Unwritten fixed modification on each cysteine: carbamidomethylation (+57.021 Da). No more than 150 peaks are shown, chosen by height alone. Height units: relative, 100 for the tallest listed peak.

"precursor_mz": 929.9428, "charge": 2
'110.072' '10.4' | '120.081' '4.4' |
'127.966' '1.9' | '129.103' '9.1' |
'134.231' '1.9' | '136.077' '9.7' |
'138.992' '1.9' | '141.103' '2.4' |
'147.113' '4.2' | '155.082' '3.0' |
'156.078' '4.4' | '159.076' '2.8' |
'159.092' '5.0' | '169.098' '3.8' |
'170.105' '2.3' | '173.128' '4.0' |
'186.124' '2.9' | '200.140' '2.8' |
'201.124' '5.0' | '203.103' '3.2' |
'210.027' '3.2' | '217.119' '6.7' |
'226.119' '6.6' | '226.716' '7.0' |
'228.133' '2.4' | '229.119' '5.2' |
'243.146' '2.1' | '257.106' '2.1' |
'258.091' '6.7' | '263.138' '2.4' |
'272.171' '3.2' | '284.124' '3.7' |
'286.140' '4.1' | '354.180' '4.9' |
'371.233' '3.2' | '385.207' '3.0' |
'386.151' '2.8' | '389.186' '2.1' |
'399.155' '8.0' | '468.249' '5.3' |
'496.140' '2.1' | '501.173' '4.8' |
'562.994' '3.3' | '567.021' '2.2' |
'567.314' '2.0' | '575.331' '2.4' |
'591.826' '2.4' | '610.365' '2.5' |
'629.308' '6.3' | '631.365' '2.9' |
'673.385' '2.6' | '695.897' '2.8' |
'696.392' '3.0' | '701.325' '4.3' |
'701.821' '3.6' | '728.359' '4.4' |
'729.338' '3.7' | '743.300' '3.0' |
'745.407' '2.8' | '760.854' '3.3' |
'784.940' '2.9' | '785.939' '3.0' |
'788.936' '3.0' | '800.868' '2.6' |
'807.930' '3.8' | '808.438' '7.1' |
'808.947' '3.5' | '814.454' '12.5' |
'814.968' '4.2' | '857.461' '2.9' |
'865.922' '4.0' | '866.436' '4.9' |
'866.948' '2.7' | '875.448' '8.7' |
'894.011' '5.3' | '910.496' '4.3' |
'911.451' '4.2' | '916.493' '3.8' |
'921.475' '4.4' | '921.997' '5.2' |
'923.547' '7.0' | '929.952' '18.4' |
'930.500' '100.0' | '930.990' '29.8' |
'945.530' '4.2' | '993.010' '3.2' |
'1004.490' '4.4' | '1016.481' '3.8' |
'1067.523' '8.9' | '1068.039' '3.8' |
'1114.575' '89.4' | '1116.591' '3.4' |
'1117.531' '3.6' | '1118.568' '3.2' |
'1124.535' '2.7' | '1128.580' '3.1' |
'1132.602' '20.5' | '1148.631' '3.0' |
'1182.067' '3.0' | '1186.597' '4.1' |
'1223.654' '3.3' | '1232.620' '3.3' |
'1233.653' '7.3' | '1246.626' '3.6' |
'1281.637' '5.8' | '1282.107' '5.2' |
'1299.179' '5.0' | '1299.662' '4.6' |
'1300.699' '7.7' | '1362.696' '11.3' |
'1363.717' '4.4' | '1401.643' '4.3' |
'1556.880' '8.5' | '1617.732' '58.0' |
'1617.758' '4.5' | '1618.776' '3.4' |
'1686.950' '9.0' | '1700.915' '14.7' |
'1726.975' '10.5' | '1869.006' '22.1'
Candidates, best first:
#1 AGLPCQDLEFVQFHPT [high, 99%]
Chemical formula: C84H123N21O25S
Theoretical neutral mass: 1857.8720 Da
Explained intensity: 16%
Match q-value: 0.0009
From protein: Succinate dehydrogenase [ubiquinone] flavoprotein subunit, mitochondrial (SDHA, P31040)
Organism: Homo sapiens
Observed mass: 1857.871 Da
Cleavage: one end was not made by the enzyme
Order not shown by the fragments: A1-G2, C5-L8, F10-V11, Q12-F13, P15-T16
Annotated peaks: imm H at 110.072, imm F at 120.081, y2 at 217.119, y3 at 354.180, y5 at 629.308, y12^2 at 760.854, y13-NH3^2 at 800.868, y14^2 at 865.922, y7 at 875.448, prec^2 at 929.952, y8 at 1004.490, y13 at 1617.732

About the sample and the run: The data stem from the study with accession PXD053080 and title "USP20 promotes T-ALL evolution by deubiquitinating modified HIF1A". The origin of the sample is Homo sapiens. Conditions of this sample: material: cell lysate immunoprecipitate; genotype: USP20-Flag overexpression; treatment: anti-Flag (USP20-Flag) pull-down. Protease used: trypsin. Which instrument? Orbitrap Exploris 480. The peak lists were processed by MaxQuant, which moves fragments of known charge to their 1+ m/z.